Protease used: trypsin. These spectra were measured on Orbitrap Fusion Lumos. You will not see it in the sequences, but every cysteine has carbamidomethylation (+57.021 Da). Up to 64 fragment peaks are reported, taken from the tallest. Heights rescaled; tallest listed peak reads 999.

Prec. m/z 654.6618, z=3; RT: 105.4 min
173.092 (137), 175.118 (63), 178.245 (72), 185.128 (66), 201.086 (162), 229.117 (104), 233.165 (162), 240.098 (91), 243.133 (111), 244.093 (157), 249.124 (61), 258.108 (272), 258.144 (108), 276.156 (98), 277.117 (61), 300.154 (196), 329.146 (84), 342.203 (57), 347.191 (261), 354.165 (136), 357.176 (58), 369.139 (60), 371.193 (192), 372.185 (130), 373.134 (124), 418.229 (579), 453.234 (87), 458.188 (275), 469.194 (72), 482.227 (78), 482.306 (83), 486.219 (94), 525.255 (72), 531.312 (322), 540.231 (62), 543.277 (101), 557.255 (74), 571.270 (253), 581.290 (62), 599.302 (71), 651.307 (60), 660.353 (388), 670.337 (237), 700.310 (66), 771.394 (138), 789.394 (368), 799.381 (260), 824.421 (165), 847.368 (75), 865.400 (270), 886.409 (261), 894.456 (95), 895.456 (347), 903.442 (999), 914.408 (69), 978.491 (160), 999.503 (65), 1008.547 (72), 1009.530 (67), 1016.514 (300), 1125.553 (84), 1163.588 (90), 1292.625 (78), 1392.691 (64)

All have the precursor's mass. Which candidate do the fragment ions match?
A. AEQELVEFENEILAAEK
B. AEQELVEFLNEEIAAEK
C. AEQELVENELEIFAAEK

Answer: B, AEQELVEFLNEEIAAEK. Ion matches (b and y): 13 for A, 16 for B and 11 for C.

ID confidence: 0.99
Ion assignments:
276.156  y2
347.191  y3
418.229  y4
531.312  y5
660.353  y6
789.394  y7
903.442  y8
1016.514  y9
1163.588  y10
1292.625  y11
201.086  b2
329.146  b3
458.188  b4
571.270  b5
670.337  b6
799.381  b7
258.144  y2-H2O
771.394  y7-H2O
886.409  y8-NH3
999.503  y9-NH3
173.092  a2
543.277  a5
185.128  int. IA
229.117  int. VE
240.098  int. EQ-H2O
243.133  int. EL
244.093  int. NE
249.124  int. EF-CO
258.108  int. EQ
277.117  int. EF
342.203  int. ELV
357.176  int. LNE
371.193  int. QEL
373.134  int. NEE
486.219  int. LNEE